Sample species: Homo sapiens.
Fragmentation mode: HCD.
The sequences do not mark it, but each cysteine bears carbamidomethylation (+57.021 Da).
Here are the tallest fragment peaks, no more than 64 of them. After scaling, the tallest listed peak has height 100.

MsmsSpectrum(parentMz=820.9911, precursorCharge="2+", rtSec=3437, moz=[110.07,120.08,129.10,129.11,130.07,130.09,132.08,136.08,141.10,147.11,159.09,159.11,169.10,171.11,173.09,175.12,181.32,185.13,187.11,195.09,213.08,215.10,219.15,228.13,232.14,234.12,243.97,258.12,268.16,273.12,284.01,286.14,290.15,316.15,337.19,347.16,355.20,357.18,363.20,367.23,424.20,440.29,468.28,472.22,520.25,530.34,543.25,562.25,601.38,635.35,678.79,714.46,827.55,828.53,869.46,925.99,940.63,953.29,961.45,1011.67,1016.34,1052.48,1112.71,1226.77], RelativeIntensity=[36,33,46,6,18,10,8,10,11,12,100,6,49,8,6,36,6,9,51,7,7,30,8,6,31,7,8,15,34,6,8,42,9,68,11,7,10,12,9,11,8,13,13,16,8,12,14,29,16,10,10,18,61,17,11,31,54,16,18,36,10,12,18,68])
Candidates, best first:
  SDLVNTAILIALNKR (0.99)
PTMs: none | Chemical formula: C72H129N21O22 | Theoretical neutral mass: 1639.9621 Da | Share of listed intensity explained: 29% | Bond coverage: 10 of 14 | Residues the ladder does not order: S1-L3, L12-K14
Ions assigned:
m/z 175.12: y1
m/z 530.34: y4
m/z 601.38: y5
m/z 714.46: y6
m/z 827.55: y7
m/z 940.63: y8
m/z 1011.67: y9
m/z 1112.71: y10
m/z 1226.77: y11
m/z 316.15: b3